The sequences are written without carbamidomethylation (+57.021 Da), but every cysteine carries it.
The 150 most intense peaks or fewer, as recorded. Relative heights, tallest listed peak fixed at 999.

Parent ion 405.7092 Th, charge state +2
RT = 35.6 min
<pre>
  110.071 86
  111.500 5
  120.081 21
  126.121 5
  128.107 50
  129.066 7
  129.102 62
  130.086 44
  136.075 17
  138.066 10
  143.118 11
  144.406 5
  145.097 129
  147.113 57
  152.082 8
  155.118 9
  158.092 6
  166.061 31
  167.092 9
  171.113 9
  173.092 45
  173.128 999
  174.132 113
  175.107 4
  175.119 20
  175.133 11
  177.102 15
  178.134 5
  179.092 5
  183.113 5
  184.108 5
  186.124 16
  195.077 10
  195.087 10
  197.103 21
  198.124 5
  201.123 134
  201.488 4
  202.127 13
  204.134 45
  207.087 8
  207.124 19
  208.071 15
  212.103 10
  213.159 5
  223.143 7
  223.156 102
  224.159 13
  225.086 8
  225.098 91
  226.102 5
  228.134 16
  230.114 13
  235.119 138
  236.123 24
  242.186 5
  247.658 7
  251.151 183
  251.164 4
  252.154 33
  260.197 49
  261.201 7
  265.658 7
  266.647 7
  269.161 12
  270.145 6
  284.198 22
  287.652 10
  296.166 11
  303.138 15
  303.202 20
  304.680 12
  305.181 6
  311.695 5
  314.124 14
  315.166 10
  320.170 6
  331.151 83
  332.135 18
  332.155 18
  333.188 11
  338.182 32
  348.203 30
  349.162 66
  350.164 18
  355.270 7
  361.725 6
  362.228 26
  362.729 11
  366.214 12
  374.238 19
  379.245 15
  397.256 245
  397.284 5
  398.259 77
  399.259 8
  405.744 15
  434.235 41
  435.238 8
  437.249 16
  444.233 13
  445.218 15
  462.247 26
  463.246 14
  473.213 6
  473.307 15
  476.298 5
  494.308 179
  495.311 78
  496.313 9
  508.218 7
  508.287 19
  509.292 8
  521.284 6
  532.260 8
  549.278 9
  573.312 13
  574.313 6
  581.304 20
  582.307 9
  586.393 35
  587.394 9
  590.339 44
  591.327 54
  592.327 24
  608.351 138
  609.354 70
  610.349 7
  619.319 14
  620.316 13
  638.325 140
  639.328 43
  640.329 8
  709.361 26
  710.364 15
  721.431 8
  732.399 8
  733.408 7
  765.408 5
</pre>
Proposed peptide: TAGFTGTR
Posterior probability: 90%
Modified residues: none; Calculated monoisotopic mass: 809.4032 Da; Mass error: +0.8 ppm; Intensity explained: 12%; Backbone bonds with an ion: 6 of 7; Taxon: Dehalobacter restrictus
Peaks accounted for:
m/z 638.325: y6
m/z 145.097: a2
m/z 173.092: b2
m/z 639.328: y6 13C
m/z 434.235: y4
m/z 709.361: y7
m/z 120.081: F immonium
m/z 175.119: y1
m/z 581.304: y5
m/z 710.364: y7 13C
m/z 230.114: b3
m/z 333.188: y3
m/z 212.103: b3-H2O
m/z 582.307: y5 13C
m/z 640.329: y6 13C2
m/z 435.238: y4 13C
m/z 158.092: y1-NH3

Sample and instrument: Proteins were digested with trypsin. These are HCD spectra acquired on Orbitrap Exploris 480.